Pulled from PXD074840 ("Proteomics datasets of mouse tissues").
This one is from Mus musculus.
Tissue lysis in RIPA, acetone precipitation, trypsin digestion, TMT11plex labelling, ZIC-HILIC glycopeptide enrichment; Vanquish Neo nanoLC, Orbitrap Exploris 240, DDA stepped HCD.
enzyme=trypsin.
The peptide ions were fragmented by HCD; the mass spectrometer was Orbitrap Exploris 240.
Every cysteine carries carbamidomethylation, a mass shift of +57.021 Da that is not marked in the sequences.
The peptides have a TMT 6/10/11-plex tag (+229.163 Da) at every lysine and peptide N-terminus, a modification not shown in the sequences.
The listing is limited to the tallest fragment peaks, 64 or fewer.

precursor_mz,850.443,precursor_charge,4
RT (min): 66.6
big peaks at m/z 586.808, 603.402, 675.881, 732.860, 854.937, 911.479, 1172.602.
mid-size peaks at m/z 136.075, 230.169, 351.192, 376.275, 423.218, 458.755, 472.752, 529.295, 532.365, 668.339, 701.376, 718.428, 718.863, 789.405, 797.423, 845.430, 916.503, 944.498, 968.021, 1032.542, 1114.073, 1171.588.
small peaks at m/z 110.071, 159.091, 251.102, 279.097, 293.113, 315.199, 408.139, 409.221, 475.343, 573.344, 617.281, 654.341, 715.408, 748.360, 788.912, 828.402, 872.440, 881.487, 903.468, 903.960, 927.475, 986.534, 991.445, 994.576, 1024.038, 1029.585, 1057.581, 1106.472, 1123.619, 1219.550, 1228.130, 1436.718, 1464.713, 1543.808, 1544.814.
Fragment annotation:
- 376.275: y1
- 475.343: y2
- 532.365: y3
- 603.402: y4
- 718.428: y5
- 881.487: y6
- 994.576: y7
- 1123.619: y8
- 675.881: y10^2+
- 797.423: y12^2+
- 854.937: y13^2+
- 911.479: y14^2+
- 968.021: y15^2+
- 1032.542: y16^2+
- 1114.073: y17^2+
- 1171.588: y18^2+
- 1228.130: y19^2+
- 701.376: b4
- 351.192: b4^2+
- 845.430: b6
- 423.218: b6^2+
- 944.498: b7
- 472.752: b7^2+
- 1057.581: b8
- 529.295: b8^2+
- 1172.602: b9
- 586.808: b9^2+
- 668.339: b10^2+
- 1464.713: b11
- 732.860: b11^2+
- 789.405: b12^2+
- 788.912: y12-17^2+
- 1024.038: y16-17^2+
- 828.402: b6-17
- 927.475: b7-17
- 916.503: a7
- 1029.585: a8
- 1436.718: a11
- 251.102: internal DY-28
- 279.097: internal DY
- 293.113: internal YE
- 408.139: internal DYE
- 136.075: Y immonium
- 230.169: cleaved tag
Likeliest peptide: RAEDGSVIDYELIDQDARELYDAGVK, near certain
Formula: C142[13C]8H238N36[15N]2O51 | Matched intensity: 86% | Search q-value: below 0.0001 | Protein: Annexin A2 (Anxa2, P07356) | Residues: 179-204 | Species: Mus musculus | Order not shown by the fragments: R1-D4, G5-S6, Q15-D16, A17-R18